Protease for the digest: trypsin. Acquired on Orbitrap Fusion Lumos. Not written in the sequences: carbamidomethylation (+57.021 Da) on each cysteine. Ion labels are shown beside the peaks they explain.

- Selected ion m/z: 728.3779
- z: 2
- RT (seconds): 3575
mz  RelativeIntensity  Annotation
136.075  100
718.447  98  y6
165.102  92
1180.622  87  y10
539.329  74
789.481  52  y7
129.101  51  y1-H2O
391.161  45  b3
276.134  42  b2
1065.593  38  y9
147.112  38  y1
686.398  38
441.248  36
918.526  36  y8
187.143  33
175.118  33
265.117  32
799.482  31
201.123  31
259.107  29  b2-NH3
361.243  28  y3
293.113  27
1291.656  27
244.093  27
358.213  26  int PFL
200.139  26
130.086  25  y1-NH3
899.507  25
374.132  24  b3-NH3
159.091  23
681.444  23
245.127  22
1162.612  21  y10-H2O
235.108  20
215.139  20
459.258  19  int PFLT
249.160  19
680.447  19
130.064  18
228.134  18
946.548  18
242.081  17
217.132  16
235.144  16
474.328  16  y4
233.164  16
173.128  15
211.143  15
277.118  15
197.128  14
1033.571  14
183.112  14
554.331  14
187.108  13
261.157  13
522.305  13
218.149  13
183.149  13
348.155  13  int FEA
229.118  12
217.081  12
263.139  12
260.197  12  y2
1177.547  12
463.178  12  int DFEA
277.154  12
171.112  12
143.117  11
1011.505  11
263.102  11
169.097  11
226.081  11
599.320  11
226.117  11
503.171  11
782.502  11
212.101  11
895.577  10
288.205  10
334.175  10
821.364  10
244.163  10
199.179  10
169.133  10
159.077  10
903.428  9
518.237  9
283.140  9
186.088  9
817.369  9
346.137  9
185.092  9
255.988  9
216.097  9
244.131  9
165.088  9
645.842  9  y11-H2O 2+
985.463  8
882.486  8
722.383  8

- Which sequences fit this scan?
  FQDFEAPFLTIK
Conf.: confident, 99%